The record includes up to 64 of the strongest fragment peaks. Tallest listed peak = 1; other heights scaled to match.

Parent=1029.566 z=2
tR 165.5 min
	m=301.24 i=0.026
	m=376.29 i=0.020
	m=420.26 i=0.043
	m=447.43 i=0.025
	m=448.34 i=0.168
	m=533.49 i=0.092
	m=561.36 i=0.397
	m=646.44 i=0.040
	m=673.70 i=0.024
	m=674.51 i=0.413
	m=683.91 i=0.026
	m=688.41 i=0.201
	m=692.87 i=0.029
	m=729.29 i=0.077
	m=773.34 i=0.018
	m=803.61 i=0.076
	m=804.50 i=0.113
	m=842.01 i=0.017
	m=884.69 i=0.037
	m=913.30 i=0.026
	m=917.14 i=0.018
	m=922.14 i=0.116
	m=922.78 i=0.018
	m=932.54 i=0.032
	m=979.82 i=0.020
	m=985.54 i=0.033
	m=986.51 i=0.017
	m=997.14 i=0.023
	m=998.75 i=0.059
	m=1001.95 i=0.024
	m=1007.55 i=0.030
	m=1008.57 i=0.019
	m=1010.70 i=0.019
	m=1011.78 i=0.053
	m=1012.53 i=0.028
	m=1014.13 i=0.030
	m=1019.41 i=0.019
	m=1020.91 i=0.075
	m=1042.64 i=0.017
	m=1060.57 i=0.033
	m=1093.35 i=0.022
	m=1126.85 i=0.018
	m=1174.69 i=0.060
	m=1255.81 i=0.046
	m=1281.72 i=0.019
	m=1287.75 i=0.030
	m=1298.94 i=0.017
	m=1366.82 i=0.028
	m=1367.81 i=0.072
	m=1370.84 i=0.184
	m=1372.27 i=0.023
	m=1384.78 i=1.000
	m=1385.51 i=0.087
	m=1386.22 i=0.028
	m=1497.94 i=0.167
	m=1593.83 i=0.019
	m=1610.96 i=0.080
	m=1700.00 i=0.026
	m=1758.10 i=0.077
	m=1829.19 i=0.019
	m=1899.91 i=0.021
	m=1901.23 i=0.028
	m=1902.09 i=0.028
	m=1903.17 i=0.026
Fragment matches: y6 at 688.41; y7 +D at 803.61; y8 +E at 932.54; y9 +Q at 1060.57; y10 +N at 1174.69; y11 +L at 1287.75; y12 +P at 1384.78; y12++ at 692.87; y13 +L at 1497.94; y14 +L at 1610.96; y15 +F at 1758.10; b1 +[+229.1629]-A at 301.24; b2 +F at 448.34; b3 +L at 561.36; b4 +L at 674.51; b6 +PL at 884.69; b7 +N at 998.75; b8 +Q at 1126.85; b9 +E at 1255.81; b10 +D at 1370.84; b13 +NTN at 1700.00; y9-H2O at 1042.64; y12-H2O at 1366.82; y12-NH3 at 1367.81; y12-H2O++ at 683.91; a2 at 420.26; a3 at 533.49; a4 at 646.44
Best match: [+229.1629]-AFLLPLNQEDNTNLAR
Certainty: 0.99
Not ruled out: none
Matched intensity: 74% | Bonds covered: 11 of 15 | From protein: Protein arginine N-methyltransferase 5 (PRMT5, O14744) | Observed mass: 2057.117 Da

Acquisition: The specimen is from Homo sapiens. Experimental condition: run type: fraction series; strain: Jurkat; material: cells; health: T-cell acute lymphoblastic leukemia cell line; time: 4 hours; tmt channels: vehicle (DMSO) x3, ALV1 1 µM, ALV2 1 µM; fraction: 18. Digested with trypsin. Run on Orbitrap Fusion Lumos, fragmented with CID. Low-resolution MS/MS; allow 0.5 m/z on fragment masses.